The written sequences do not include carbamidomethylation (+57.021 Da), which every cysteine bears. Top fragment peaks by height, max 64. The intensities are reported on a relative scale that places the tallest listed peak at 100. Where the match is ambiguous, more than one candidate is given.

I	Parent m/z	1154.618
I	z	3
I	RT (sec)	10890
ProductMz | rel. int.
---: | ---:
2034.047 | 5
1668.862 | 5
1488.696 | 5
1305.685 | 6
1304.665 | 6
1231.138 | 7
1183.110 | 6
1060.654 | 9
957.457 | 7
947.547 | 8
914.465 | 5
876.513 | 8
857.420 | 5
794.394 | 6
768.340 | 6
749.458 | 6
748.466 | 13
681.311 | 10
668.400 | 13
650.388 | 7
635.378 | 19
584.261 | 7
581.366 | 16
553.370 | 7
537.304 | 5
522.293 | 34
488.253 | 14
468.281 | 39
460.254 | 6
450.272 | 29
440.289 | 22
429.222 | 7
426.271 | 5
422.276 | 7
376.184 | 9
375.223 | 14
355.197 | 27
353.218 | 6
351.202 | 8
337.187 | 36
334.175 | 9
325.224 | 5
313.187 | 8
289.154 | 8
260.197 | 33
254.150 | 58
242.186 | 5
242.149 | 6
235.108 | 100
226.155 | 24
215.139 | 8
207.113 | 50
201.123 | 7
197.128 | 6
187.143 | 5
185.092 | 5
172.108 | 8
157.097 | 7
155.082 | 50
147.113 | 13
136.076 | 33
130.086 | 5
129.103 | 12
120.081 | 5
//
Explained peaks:
| m/z | ion |
|---|---|
| 120.081 | immonium F |
| 129.103 | y1-H2O |
| 130.086 | y1-NH3 |
| 136.076 | immonium Y |
| 147.113 | y1 |
| 155.082 | int PG |
| 157.097 | int GV |
| 185.092 | int SP |
| 187.143 | int TL-CO |
| 197.128 | int VP |
| 201.123 | int VT |
| 207.113 | a2 |
| 215.139 | int TL |
| 235.108 | b2 |
| 242.149 | int QL |
| 242.186 | y2-H2O |
| 254.150 | int VPG |
| 260.197 | y2 |
| 313.187 | int LAQ |
| 334.175 | b3 |
| 353.218 | int VPGV |
| 355.197 | int PGVT |
| 375.223 | y3 |
| 376.184 | int IFD |
| 426.271 | int LAQL |
| 429.222 | int PPPH |
| 460.254 | a5 |
| 468.281 | int PGVTL |
| 488.253 | b5 |
| 522.293 | y4 |
| 581.366 | int PGVTLI |
| 584.261 | int PPHHD |
| 635.378 | y5 |
| 681.311 | int PPPHHD |
| 748.466 | y6 |
| 876.513 | y7 |
| 947.547 | y8 |
| 1060.654 | y9 |
| 1231.138 | y21^2+ |
Likeliest peptide: YAVPGVTLISPPPHHDIYSIEDLAQLIFDLK, probability 90%
Modifications: none
Calculated monoisotopic mass: 3460.8282 Da
Share of listed intensity explained: 73%
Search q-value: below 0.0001
Source protein: Glutamate synthase [NADPH] large chain (gltB, B4EXM7)
Residues: 957-987
Species: Proteus mirabilis
Measured neutral mass: 3460.832 Da
Residues the ladder does not order: Y1-A2, P4-G5, V6-S10, P11-D22

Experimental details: Species in the dataset: Candida albicans and Proteus mirabilis HI4320. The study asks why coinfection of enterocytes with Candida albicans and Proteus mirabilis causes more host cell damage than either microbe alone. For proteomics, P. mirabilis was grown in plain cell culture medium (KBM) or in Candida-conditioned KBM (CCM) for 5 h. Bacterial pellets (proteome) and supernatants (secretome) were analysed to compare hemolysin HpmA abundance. Recorded for this sample: strain: HI4320; medium: KBM cell culture medium; treatment: none (unconditioned medium); time: 5 h. The digest was prepared with trypsin. Acquisition instrument: Q Exactive HF.